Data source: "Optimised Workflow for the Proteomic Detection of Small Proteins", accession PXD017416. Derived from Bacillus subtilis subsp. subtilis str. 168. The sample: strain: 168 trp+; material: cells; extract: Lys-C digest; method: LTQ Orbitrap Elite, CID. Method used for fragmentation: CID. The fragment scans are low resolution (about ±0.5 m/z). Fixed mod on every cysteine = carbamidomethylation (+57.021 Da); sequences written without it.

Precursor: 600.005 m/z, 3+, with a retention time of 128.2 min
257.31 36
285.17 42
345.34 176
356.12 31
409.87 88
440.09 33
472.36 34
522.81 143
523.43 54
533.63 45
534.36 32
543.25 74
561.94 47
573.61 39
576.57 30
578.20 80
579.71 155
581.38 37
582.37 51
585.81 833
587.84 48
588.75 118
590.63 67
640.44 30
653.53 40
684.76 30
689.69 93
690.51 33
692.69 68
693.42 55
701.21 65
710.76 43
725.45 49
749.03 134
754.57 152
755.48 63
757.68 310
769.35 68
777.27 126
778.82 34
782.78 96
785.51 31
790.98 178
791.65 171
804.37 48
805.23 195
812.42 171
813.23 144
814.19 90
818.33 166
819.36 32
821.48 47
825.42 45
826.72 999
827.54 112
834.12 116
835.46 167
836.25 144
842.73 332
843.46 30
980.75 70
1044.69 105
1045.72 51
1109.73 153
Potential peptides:
1. [Carbamyl]-AGLIRVTPEELRAMAK | 85%
2. anything else | 15%
Elemental formula: C77H136N24O23S | Theoretical neutral mass: 1796.9931 Da | Bond coverage: 11 of 15 | Taxon: Bacillus subtilis | Measured neutral mass: 1796.993 Da | Stretches of unproven order: G2-L3, R5-V6, P8-E9, R12-A13
Peak identities:
257.31 36 a3
285.17 42 b3
345.34 176 y6^2
356.12 31 n/a
409.87 88 y7^2 or y11-H2O^3
440.09 33 n/a
472.36 34 n/a
522.81 143 y9^2
523.43 54 n/a
533.63 45 n/a
534.36 32 n/a
543.25 74 n/a
561.94 47 n/a
573.61 39 y10^2
576.57 30 y5
578.20 80 n/a
579.71 155 n/a
581.38 37 n/a
582.37 51 n/a
585.81 833 n/a
587.84 48 n/a
588.75 118 n/a
590.63 67 n/a
640.44 30 n/a
653.53 40 b6
684.76 30 n/a
689.69 93 n/a
690.51 33 n/a
692.69 68 n/a
693.42 55 n/a
701.21 65 y12^2
710.76 43 n/a
725.45 49 b13^2
749.03 134 n/a
754.57 152 b7
755.48 63 b7 13C
757.68 310 y13^2
769.35 68 n/a
777.27 126 n/a
778.82 34 n/a
782.78 96 n/a
785.51 31 n/a
790.98 178 b14^2
791.65 171 n/a
804.37 48 n/a
805.23 195 y14-H2O^2
812.42 171 n/a
813.23 144 n/a
814.19 90 n/a
818.33 166 n/a
819.36 32 n/a
821.48 47 n/a
825.42 45 n/a
826.72 999 b15^2
827.54 112 n/a
834.12 116 n/a
835.46 167 n/a
836.25 144 n/a
842.73 332 y15^2
843.46 30 n/a
980.75 70 b9
1044.69 105 y9
1045.72 51 y9 13C
1109.73 153 b10